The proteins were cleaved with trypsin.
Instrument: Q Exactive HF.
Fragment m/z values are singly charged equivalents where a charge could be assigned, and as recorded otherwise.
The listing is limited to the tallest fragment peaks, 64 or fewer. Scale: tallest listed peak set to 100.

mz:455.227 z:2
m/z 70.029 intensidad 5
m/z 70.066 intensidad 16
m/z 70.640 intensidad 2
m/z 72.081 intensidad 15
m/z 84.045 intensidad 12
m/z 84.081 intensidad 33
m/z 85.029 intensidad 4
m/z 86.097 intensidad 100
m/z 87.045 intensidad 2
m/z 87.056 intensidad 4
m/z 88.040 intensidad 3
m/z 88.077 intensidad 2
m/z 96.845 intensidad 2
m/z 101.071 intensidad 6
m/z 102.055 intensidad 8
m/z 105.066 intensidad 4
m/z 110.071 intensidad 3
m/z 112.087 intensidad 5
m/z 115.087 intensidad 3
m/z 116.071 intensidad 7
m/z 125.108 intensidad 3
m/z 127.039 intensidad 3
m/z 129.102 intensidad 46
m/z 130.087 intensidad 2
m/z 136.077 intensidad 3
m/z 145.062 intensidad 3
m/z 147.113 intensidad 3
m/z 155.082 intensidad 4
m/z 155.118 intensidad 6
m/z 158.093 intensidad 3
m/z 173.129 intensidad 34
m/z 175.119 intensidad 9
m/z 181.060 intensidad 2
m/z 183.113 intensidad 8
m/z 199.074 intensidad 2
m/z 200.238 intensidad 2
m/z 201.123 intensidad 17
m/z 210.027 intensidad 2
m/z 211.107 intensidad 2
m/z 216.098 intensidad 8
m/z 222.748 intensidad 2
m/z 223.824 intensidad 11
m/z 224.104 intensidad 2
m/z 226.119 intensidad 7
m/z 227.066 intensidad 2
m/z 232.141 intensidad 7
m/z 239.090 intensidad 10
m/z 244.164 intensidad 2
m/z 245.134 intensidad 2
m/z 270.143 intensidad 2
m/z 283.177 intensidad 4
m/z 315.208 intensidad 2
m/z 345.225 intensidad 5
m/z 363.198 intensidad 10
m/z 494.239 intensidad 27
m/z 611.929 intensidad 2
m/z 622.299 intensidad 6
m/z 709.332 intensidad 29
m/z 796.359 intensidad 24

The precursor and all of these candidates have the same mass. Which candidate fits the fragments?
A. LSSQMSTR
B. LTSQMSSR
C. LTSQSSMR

A, which is LSSQMSTR.

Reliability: firm
Ion assignments: 175.119 [y1]; 363.198 [y3]; 494.239 [y4]; 622.299 [y5]; 709.332 [y6]; 796.359 [y7]; 201.123 [b2]; 158.093 [y1-NH3]; 183.113 [b2-H2O]; 270.143 [b3-H2O]; 173.129 [a2]; 216.098 [int SQ]; 84.045 [Imm-Q-NH3]; 86.097 [Imm-L/I]; 101.071 [Imm-Q]; 112.087 [Imm-R-NH3]